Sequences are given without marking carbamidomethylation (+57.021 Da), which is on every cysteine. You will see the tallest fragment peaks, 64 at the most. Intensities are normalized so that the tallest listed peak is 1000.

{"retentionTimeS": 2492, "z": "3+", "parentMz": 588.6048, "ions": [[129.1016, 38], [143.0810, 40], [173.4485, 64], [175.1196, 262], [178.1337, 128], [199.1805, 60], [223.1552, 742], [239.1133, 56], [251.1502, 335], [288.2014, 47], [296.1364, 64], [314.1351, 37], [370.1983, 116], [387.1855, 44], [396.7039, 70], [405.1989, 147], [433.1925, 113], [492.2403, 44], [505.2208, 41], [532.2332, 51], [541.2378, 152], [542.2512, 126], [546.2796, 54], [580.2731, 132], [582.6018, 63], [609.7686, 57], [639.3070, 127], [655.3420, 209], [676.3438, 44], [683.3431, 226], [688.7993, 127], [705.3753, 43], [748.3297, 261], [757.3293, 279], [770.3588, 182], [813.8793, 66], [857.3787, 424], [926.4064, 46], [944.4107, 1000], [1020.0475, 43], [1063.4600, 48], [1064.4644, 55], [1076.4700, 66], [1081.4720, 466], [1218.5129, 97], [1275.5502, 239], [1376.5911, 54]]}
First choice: HIHTGHHSSMFWMR
How sure: very strong
Next best: none close
Modified residues: none | Molecular formula: C78H110N26O18S2 | Theoretical neutral mass: 1762.7933 Da | Matched intensity: 84% | Cleavages seen: 12 of 13 | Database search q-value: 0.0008 | From protein: Protein arginine N-methyltransferase 5 (PRMT5, O14744) | Taxon: Homo sapiens | Peptide ends: one end was not made by the enzyme | Residues the ladder does not order: W12-M13
Peak annotations: y1 (175.1196); a2 (223.1552); HT internal (239.1133); b2 (251.1502); HTG internal (296.1364); b3-18 (370.1983); HTGH internal (433.1925); y3 (492.2403); y12^3 (505.2208); y8-18^2 (532.2332); y8^2 (541.2378); b5 (546.2796); prec-18^3 (582.6018); y9^2 (609.7686); y4 (639.3070); a6 (655.3420); b6 (683.3431); y11^2 (688.7993); y12-18^2 (748.3297); y12^2 (757.3293); y5 (770.3588); y13^2 (813.8793); y6 (857.3787); y7-18 (926.4064); y7 (944.4107); y8-18 (1063.4600); y8-17 (1064.4644); y8 (1081.4720); y9 (1218.5129); y10 (1275.5502); y11 (1376.5911)

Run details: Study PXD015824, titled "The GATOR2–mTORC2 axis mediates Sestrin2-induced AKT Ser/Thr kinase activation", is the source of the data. Sampled organism(s): Homo sapiens. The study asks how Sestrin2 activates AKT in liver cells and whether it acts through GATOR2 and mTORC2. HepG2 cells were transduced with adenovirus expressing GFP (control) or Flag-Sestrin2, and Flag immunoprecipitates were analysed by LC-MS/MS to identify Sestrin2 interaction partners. Recorded for this sample: strain: HepG2; material: cell lysate; extract: anti-Flag pull-down; time: 24 h after adenovirus. The enzyme used for digestion was trypsin. The spectra come from Orbitrap Fusion, and fragmentation was by HCD.